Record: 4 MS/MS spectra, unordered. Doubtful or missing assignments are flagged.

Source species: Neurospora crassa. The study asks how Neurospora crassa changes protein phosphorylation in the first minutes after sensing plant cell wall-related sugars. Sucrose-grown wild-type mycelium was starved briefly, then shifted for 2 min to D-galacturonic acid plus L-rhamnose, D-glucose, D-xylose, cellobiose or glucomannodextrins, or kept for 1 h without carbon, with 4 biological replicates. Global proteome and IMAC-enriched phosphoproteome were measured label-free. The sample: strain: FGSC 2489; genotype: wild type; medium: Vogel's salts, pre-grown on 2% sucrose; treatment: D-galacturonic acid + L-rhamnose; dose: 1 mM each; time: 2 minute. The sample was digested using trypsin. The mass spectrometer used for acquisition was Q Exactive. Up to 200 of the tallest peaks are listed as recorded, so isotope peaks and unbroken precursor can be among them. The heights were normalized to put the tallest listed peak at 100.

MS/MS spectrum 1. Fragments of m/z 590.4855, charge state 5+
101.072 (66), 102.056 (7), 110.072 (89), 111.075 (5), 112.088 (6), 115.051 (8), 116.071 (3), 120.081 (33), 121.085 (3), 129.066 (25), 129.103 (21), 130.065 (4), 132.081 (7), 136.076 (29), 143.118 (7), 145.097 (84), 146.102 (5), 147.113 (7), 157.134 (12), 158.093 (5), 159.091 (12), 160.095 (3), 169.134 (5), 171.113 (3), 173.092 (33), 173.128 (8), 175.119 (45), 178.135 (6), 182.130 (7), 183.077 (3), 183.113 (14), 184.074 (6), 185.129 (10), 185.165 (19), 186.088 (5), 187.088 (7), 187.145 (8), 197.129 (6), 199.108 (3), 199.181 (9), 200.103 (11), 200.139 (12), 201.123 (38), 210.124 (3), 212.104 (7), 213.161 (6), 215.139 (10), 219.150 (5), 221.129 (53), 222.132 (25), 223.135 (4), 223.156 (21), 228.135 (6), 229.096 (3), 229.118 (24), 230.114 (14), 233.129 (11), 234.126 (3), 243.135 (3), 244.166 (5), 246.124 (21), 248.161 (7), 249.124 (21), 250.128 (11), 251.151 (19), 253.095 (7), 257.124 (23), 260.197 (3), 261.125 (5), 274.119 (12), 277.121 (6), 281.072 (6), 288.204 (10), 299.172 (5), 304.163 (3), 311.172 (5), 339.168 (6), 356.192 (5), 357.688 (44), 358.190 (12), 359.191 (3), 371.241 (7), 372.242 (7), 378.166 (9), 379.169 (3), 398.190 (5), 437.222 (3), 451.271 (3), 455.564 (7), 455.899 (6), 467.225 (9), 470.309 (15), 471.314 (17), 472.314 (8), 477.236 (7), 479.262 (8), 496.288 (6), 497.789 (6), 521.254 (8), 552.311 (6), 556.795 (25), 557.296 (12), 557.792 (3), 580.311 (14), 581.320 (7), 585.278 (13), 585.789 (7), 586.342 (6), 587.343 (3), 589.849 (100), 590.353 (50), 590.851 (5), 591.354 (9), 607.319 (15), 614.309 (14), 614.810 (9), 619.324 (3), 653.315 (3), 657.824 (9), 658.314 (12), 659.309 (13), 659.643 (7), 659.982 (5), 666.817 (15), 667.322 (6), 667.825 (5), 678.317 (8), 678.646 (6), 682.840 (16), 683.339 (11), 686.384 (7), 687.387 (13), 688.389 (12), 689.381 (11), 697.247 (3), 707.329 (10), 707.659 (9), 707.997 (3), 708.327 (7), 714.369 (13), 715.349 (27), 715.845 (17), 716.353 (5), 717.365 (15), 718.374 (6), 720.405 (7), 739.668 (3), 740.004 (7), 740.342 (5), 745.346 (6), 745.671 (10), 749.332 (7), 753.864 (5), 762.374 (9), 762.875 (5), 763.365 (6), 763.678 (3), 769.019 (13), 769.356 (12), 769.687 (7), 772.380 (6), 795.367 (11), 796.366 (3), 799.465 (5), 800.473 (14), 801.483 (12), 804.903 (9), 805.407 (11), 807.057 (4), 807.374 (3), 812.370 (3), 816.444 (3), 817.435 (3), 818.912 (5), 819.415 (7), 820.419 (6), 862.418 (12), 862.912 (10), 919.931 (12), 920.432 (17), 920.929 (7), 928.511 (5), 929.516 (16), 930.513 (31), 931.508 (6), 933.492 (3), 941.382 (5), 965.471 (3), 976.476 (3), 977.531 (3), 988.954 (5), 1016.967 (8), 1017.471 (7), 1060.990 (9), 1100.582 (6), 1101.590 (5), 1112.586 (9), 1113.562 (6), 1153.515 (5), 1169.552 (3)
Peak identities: y1 = 175.119, y5 = 714.369, y5(2+) = 357.688, y9 = 1112.586, y9(2+) = 556.795, y10(2+) = 614.309, y11(2+) = 682.840, y11(3+) = 455.564, y13(2+) = 804.903, y14(2+) = 862.418, y15(2+) = 919.931, y16(3+) = 659.309, y17(2+) = 1016.967, y17(3+) = 678.317, y18(3+) = 707.329, y19(3+) = 745.346, y20(3+) = 769.019, b2 = 173.092, b3 = 230.114, y1-NH3 = 158.093, y6-NH3 = 812.370, b3-H2O = 212.104, a2 = 145.097, int. AGA = 200.103, int. GAQ = 257.124, int. AQV = 299.172, int. GAQV = 356.192, Q immonium = 101.072, H immonium = 110.072, R-NH3 immonium = 112.088, Y immonium = 136.076, H immonium 13C = 111.075, a2 13C = 146.102, y5(2+) 13C = 358.190, y11(3+) 13C = 455.899, y9(2+) 13C = 557.296, y10(2+) 13C = 614.810, y16(3+) 13C = 659.643, y16(3+) 13C2 = 659.982, y17(3+) 13C = 678.646, y11(2+) 13C = 683.339, y18(3+) 13C = 707.659, y18(3+) 13C2 = 707.997, y18(3+) 13C3 = 708.327, y20(3+) 13C = 769.356, y20(3+) 13C2 = 769.687, y13(2+) 13C = 805.407, y14(2+) 13C = 862.912, y15(2+) 13C = 920.432, y15(2+) 13C2 = 920.929, y17(2+) 13C = 1017.471
What it could be:
- TAGAQVIANSGHDDMIHDAVLDYYGRR via the M+3 peak - 0.80
- TAGAQVIAN[+0.9840]SGHDDMIHDAVLDYYGRR via the M+2 peak - 0.15
- TAGAQ[+0.9840]VIANSGHDDMIHDAVLDYYGRR via the M+2 peak - 0.05
Deamidation and a 13C precursor both add about 1 Da.
From protein: Protein transport protein sec13 (nup-20, Q7RZF5)

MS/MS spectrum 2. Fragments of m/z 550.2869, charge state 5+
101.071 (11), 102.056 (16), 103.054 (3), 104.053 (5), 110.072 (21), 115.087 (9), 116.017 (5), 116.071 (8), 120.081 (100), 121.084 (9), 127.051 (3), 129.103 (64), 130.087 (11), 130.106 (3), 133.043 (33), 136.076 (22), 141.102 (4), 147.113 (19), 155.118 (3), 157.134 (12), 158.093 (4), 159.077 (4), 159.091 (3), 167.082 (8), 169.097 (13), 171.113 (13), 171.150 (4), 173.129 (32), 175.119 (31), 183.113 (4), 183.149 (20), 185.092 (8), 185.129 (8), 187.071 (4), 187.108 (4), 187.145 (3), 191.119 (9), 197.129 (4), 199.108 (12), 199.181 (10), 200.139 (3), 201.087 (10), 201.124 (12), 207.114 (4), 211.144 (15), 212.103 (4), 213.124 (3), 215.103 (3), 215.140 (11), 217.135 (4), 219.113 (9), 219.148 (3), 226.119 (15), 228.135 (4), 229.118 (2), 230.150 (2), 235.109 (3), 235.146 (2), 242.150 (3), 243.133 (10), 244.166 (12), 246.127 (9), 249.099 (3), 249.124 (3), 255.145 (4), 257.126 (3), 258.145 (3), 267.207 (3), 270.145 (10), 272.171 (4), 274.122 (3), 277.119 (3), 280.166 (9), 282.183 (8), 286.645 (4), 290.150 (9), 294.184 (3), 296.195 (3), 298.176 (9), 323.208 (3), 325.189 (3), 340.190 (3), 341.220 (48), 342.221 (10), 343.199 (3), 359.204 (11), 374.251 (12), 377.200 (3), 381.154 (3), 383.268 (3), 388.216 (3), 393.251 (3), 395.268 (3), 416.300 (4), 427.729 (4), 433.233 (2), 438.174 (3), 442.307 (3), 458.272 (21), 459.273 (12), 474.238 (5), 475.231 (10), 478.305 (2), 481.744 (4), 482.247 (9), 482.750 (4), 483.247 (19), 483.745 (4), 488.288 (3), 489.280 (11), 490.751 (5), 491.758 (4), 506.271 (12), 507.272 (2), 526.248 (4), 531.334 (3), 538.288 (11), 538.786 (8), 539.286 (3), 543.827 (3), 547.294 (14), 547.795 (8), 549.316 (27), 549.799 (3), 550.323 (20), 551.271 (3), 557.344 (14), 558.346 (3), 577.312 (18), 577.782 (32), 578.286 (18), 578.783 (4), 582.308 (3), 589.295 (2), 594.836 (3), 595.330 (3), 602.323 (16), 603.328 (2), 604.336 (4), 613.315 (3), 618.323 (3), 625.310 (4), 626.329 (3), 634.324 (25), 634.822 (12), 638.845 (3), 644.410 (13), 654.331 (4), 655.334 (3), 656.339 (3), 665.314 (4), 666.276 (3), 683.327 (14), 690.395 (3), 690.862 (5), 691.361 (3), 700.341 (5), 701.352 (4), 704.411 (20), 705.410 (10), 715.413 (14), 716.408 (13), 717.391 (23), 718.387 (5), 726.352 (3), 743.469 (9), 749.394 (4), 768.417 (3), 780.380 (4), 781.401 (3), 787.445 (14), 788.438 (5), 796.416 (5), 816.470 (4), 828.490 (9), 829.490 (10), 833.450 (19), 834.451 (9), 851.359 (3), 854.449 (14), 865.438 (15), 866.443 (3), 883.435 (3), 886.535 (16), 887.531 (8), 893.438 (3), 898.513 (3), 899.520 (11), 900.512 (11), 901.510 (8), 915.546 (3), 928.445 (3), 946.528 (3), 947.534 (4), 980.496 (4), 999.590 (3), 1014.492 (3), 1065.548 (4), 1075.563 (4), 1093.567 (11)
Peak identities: y1 = 147.113, y3 = 374.251, y4 = 489.280, y6 = 717.391, y7 = 854.449, y7(2+) = 427.729, y10(2+) = 577.782, y11(2+) = 634.324, y12(2+) = 690.862, b2 = 211.144, b3 = 298.176, b10(2+) = 547.294, y1-H2O = 129.103, y1-NH3 = 130.087, y2-H2O = 200.139, y2-NH3 = 201.124, y8-NH3(2+) = 483.247, b3-H2O = 280.166, b4-H2O = 393.251, b10-H2O = 1075.563, b10-H2O(2+) = 538.288, b11-H2O(2+) = 594.836, b11-NH3(2+) = 595.330, a2 = 183.149, int. DQH = 381.154, int. GDQH = 438.174, int. SIC[+57.0215]I = 474.238, int. PRPNMS = 683.327, Q immonium = 101.071, M immonium = 104.053, H immonium = 110.072, C(cam) immonium = 133.043, y1-H2O 13C = 130.106, y8-NH3(2+) 13C = 483.745, b10-H2O(2+) 13C = 538.786, b10-H2O(2+) 13C2 = 539.286, b10(2+) 13C = 547.795, y10(2+) 13C = 578.286, y10(2+) 13C2 = 578.783, y11(2+) 13C = 634.822, y12(2+) 13C = 691.361
What it could be:
- LPSIPRPNMSIC[+57.0215]ILGDQHDIDRAK via the M+1 peak - 0.80
- LPSIPRPN[+0.9840]MSIC[+57.0215]ILGDQHDIDRAK - 0.10
Deamidation and a 13C precursor both add about 1 Da.
From protein: Large ribosomal subunit protein uL1 (crp-74, Q7RZS0)

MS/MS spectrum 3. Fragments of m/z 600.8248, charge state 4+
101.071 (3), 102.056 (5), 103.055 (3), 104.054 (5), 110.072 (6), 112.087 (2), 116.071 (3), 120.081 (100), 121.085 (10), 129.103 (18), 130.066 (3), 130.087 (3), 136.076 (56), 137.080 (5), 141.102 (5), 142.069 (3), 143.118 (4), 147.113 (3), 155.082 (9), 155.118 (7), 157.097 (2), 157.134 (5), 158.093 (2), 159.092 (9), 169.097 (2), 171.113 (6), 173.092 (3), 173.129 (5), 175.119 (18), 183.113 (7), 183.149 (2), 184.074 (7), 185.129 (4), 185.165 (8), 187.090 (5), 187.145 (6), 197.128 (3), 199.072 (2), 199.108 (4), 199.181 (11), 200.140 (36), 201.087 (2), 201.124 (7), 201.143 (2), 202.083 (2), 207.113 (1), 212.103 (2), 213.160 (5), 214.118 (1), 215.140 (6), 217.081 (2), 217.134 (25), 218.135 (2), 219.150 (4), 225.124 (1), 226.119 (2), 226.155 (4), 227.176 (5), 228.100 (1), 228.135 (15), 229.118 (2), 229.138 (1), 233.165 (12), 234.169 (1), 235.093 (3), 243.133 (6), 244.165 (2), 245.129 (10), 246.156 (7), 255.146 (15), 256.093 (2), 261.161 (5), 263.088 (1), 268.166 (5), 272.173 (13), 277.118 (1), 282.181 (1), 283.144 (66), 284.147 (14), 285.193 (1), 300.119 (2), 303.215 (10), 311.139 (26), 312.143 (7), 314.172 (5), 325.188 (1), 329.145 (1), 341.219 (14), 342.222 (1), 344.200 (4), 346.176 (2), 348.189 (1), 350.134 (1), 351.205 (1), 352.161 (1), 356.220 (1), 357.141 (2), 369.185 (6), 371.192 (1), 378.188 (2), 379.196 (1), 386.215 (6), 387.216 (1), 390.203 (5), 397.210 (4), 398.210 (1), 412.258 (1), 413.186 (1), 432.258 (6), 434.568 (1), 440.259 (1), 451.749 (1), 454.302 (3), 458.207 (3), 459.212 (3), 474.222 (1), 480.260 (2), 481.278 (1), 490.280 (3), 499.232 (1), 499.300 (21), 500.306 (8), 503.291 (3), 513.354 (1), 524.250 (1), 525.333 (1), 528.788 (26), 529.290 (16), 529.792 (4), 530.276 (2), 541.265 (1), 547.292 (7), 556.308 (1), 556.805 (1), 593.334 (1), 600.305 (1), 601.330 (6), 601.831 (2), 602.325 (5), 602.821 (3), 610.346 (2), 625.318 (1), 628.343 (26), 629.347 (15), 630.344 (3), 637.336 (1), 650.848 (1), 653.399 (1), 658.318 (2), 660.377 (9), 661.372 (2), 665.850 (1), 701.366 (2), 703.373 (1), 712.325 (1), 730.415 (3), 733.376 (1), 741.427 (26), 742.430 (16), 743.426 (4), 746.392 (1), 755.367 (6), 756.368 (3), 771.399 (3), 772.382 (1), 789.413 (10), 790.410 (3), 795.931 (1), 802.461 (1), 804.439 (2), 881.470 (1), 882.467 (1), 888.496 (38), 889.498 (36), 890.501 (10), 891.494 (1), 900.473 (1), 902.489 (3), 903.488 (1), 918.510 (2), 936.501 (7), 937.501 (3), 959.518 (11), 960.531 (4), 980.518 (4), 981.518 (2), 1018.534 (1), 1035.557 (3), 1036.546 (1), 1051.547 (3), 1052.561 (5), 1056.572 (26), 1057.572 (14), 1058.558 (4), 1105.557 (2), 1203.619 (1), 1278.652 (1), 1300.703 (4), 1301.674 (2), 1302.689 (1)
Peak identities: y1 = 175.119, y2 = 303.215, y3 = 432.258, y4 = 547.292, y5 = 660.377, y6 = 789.413, y7 = 902.489, y7(2+) = 451.749, y8 = 959.518, y8(2+) = 480.260, y9 = 1056.572, y9(2+) = 528.788, y11 = 1300.703, y11(2+) = 650.848, y12(2+) = 701.366, b2 = 228.135, b3 = 341.219, b4 = 454.302, b5 = 525.333, y1-NH3 = 158.093, y6-H2O = 771.399, y6-NH3 = 772.382, b9-H2O = 881.470, b9-NH3 = 882.467, a2 = 200.140, int. PGL = 268.166, int. TPF = 346.176, int. LEI = 356.220, int. PGLE = 397.210, int. PGLEID = 625.318, E immonium = 102.056, R-NH3 immonium = 112.087, F immonium = 120.081, F immonium 13C = 121.085, a2 13C = 201.143, b2 13C = 229.138, b3 13C = 342.222, int. PGLE 13C = 398.210, y9(2+) 13C = 529.290, y9(2+) 13C2 = 529.792, y6 13C = 790.410, y7 13C = 903.488, y9 13C = 1057.572
What it could be:
- NILIATGSEVTPFPGLEIDEKR via the M+1 peak - 0.99
Chemical formula: C107H175N27O35
Theoretical neutral mass: 2398.2744 Da
From protein: Dihydrolipoyl dehydrogenase (NCU02407, Q7S477)
Residues the ladder does not order: N1-I2, T6-V10, P12-F13

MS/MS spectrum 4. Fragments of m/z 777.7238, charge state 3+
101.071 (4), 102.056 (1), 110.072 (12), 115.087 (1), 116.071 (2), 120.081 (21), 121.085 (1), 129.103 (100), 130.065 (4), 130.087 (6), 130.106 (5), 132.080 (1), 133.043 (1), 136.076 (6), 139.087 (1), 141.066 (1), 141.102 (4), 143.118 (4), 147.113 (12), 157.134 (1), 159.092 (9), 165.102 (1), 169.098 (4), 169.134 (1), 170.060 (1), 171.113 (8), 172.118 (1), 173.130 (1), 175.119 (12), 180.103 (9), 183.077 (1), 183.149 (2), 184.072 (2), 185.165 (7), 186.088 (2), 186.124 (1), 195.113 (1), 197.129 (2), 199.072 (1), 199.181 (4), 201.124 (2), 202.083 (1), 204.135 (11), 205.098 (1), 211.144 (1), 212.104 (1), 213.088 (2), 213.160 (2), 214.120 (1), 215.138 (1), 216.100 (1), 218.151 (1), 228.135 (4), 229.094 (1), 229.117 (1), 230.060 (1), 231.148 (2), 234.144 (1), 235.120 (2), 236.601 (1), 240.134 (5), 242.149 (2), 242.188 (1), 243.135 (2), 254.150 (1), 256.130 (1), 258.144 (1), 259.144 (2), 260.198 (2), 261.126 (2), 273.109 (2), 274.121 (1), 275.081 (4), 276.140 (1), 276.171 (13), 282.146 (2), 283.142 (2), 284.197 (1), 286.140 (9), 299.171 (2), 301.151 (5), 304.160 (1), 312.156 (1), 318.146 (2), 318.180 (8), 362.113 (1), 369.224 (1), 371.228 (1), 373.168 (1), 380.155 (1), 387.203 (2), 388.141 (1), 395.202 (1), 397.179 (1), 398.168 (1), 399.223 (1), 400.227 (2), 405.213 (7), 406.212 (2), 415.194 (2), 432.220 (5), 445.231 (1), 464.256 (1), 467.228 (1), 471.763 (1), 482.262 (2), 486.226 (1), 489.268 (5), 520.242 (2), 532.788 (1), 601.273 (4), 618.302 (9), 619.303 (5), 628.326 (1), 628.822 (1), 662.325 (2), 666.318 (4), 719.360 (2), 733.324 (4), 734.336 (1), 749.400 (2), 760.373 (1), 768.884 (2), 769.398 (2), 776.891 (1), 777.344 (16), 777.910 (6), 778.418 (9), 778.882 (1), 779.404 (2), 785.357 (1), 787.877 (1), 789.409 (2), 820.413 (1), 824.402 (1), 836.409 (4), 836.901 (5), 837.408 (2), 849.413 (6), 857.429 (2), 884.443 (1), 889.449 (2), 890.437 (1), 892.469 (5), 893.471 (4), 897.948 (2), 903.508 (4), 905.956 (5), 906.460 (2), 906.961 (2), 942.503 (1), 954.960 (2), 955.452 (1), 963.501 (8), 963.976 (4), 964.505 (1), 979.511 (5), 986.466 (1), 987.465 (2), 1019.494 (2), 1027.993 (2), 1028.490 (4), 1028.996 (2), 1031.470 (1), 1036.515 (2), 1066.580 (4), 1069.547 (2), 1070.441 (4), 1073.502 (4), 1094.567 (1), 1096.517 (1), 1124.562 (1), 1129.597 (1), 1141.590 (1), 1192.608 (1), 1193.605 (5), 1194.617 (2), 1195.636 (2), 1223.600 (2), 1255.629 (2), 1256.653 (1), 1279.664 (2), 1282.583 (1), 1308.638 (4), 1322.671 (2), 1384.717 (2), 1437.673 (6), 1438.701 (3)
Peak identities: y1 = 175.119, y3 = 400.227, y7 = 849.413, y8 = 986.466, y9 = 1073.502, y11(2+) = 662.325, y13 = 1437.673, y13(2+) = 719.360, y14(2+) = 787.877, y15(2+) = 836.409, b2 = 261.126, b3 = 318.146, y16-NH3(2+) = 884.443, b2-CH4SO = 197.129, b3-CH4SO = 254.150, Q immonium = 101.071, H immonium = 110.072, Y immonium = 136.076, y8 13C = 987.465
What it could be:
- LM[+15.9949]GLDLPHGGHLSHGYQTPQR via the M+1 peak - 0.90
Chemical formula: C101H156N32O30S
Theoretical neutral mass: 2329.1386 Da
From protein: Serine hydroxymethyltransferase, cytosolic (for, P34898)
Residues the ladder does not order: L1-M2, L4-L6, H11-L12, G15-T18, P19-Q20